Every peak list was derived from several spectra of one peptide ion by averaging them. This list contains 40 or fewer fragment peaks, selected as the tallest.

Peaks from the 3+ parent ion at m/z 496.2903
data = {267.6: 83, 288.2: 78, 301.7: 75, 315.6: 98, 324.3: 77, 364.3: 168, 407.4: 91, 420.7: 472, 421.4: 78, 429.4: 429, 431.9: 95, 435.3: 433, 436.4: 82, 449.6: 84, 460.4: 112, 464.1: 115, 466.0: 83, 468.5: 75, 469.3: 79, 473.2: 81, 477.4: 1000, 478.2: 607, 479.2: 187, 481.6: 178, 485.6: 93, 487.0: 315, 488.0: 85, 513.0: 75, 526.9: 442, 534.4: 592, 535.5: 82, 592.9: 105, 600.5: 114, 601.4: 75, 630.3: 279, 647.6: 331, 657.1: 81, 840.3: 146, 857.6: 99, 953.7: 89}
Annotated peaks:
288.2 → y_2
315.6 → b_5^2+
324.3 → y_5^2+
364.3 → b_6^2+
420.7 → b_7^2+
429.4 → y_7^2+
435.3 → y_3
436.4 → y_3 13C
468.5 → b_8-H2O^2+
477.4 → b_8^2+
526.9 → b_9^2+
534.4 → y_4
535.5 → y_4 13C
600.5 → b_10^2+
630.3 → b_5
647.6 → y_5
657.1 → b_11^2+
857.6 → y_7
953.7 → y_8-NH3 or b_8
Possible identities:
  AREC(cam)LPLIVFLR | secure
Calculated mass: 1485.8490 Da; Stretches of unproven order: A1-L5

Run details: The sample originates from Schizosaccharomyces pombe. The spectra were recorded with CID fragmentation. Expect fragment mass errors of up to 0.5 m/z.